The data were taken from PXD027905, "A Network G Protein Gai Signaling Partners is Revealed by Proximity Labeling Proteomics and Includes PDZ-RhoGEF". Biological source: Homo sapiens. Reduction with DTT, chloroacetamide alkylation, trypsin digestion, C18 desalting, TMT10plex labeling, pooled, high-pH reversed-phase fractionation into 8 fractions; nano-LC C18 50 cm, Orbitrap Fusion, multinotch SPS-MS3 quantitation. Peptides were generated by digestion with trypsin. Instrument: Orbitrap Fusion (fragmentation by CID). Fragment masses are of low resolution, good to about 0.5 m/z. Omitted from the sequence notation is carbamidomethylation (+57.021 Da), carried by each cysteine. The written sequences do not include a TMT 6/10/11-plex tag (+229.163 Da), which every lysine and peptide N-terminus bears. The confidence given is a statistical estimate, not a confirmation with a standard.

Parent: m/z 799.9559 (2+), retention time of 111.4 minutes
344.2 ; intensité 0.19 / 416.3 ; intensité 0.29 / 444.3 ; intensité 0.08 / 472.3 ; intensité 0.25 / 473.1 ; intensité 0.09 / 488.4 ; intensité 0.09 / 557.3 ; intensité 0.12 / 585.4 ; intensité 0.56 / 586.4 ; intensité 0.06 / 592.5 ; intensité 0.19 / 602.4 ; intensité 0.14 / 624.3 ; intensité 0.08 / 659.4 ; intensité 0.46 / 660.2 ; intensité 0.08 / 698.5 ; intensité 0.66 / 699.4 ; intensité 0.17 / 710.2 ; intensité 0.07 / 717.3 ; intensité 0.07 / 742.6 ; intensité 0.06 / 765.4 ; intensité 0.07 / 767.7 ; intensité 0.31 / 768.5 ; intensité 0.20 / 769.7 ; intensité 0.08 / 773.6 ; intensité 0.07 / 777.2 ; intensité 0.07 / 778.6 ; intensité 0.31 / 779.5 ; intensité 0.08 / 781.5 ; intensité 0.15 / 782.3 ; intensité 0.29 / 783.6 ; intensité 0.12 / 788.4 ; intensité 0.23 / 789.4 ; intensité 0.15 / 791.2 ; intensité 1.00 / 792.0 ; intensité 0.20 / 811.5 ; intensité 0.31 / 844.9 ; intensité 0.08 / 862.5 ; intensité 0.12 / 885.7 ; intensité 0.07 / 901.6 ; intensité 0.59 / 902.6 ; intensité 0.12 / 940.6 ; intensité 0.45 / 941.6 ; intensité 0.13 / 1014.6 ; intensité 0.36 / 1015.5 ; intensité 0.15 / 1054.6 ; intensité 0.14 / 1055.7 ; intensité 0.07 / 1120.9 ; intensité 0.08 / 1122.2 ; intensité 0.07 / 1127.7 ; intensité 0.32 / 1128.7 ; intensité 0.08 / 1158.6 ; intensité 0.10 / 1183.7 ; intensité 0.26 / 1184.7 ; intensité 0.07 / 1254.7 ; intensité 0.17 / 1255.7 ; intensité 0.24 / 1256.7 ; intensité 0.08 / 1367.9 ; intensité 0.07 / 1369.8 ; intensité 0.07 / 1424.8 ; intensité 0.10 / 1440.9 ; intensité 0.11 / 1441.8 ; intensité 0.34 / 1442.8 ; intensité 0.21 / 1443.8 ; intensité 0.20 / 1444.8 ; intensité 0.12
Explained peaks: 416.3 is y4, 659.4 is y6 +NE, 788.4 is y7 +E, 901.6 is y8 +L, 1014.6 is y9 +I, 1127.7 is y10 +L, 1255.7 is y11 +Q, 344.2 is b1 +N, 472.3 is b2 +Q, 585.4 is b3 +L, 698.5 is b4 +I, 811.5 is b5 +L, 940.6 is b6 +E, 1054.6 is b7 +N, 1183.7 is b8 +E, 1254.7 is b9 +A, 1367.9 is b10 +L, 1424.8 is b11 +G, 444.3 is a2, 557.3 is a3, 783.6 is a5, 791.2 is p-H2O++, 473.1 is b2 isotope, 586.4 is b3 isotope, 660.2 is y6 isotope, 699.4 is b4 isotope, 789.4 is y7 isotope, 902.6 is y8 isotope, 941.6 is b6 isotope, 1015.5 is y9 isotope, 1055.7 is b7 isotope, 1128.7 is y10 isotope, 1184.7 is b8 isotope, 1256.7 is y11 isotope
First choice: NQLILENEALGR, 99%
Mods: only the fixed ones
Calculated mass: 1597.8991 Da
Error: -1.1 ppm
Explained intensity: 67%
From protein: Golgin-45 (BLZF1, Q9H2G9)
Location: 185-196
Precursor neutral mass: 1597.897 Da